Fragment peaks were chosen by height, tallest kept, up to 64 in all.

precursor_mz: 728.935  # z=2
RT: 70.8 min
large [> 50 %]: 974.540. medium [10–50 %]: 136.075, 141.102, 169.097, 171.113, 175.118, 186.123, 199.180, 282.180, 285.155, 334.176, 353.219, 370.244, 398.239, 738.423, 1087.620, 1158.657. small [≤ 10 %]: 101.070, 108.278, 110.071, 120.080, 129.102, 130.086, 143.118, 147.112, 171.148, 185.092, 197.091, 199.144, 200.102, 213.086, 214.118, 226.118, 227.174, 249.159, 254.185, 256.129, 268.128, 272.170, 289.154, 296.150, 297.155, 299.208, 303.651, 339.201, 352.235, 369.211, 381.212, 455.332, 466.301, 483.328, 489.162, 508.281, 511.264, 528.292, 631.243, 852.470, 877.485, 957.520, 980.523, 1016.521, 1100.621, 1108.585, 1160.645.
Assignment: IK[Carbamidomethyl]AIPQLQGYLR
Certainty: 0.70
Other candidates: [Carbamidomethyl]-IKAIPQLQGYLR [0.20]
Too few site-determining ions to place the modification firmly.
Source protein: Large ribosomal subunit protein eL6 (RPL6, Q02878); Location: 261-272; Taxon: Homo sapiens; Precursor neutral mass: 1455.855 Da
Fragment annotation, taking the likeliest candidate: imm(Q) 101.070 | imm(Y) 136.075 | y1 175.118 | internal PQ 226.118 | b2-17 282.180 | b2 299.208 | internal GYL 334.176 | internal IPQ 339.201 | b3-18 352.235 | b3-17 353.219 | b3 370.244 | a4 455.332 | b4-17 466.301 | b4 483.328 | y4 508.281 | y7 877.485 | y8-17 957.520 | y8 974.540 | y9 1087.620 | y10 1158.657

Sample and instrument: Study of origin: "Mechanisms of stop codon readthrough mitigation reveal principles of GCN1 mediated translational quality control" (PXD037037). Species listed for the study: Caenorhabditis elegans and Homo sapiens. The protein sample was treated with trypsin for digestion. The mass spectrometer used was Q Exactive HF, with HCD as the fragmentation method.